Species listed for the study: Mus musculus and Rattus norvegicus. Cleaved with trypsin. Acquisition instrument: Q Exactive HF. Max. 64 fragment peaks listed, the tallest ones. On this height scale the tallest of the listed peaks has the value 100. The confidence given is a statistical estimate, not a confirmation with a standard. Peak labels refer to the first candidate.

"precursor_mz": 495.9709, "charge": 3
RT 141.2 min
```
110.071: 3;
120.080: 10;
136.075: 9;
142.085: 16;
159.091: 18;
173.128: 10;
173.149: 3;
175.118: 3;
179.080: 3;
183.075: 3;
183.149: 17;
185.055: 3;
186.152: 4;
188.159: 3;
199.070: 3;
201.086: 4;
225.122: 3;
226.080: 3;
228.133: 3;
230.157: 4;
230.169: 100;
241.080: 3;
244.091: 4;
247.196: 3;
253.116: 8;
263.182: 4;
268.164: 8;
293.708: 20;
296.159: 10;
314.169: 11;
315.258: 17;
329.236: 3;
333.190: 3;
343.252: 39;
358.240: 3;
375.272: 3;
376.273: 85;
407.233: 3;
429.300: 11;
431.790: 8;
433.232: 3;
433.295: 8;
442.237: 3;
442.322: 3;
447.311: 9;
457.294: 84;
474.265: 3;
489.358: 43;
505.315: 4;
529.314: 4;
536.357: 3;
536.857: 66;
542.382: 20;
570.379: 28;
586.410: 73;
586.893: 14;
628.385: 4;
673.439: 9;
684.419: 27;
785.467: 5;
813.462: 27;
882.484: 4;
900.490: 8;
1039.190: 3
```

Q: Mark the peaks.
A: int(NE-H2O) = 226.08, int(NL) = 228.13, tag ion = 230.17, int(NE) = 244.09, y3++ = 293.71, a1+ = 315.26, b1+ = 343.25, y1+ = 376.27, a2+ = 429.30, b2+ = 457.29, y2+ = 489.36, a3+ = 542.38, b3+ = 570.38, y3+ = 586.41, y4+ = 673.44, b4+ = 684.42, a5+ = 785.47, b5+ = 813.46, b6-H2O+ = 882.48, b6+ = 900.49

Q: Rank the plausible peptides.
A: [TMT6plex]-LNLNESPIK[TMT6plex] - 0.99